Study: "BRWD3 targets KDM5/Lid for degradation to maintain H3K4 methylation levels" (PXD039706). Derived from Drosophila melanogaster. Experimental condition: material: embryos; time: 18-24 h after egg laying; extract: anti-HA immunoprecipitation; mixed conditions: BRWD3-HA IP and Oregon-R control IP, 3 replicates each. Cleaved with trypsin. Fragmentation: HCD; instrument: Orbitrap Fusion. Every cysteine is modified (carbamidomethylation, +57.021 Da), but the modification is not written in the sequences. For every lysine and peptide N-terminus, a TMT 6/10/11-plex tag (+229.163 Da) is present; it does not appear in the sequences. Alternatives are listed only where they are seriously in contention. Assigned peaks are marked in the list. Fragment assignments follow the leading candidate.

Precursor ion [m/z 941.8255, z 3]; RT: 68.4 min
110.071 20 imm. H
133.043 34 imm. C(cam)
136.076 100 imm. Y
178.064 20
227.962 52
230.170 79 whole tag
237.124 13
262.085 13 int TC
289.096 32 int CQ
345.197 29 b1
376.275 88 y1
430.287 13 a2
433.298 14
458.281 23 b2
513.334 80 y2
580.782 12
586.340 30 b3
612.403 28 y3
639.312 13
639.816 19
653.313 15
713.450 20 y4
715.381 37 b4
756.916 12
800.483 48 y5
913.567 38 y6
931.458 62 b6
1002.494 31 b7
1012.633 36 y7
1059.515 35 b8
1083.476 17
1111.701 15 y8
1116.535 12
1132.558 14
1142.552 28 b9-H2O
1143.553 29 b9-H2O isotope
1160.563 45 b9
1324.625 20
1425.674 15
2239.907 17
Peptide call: DIQETDAGTYTCQVVISTVHK
Confidence: secure
Modifications: only the fixed ones
Chemical formula: C116[13C]8H201N29[15N]2O41S
Mass error: +0.7 ppm
Backbone bonds with an ion: 16 of 20
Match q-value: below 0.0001
Stretches of unproven order: T5-D6, Y10-Q13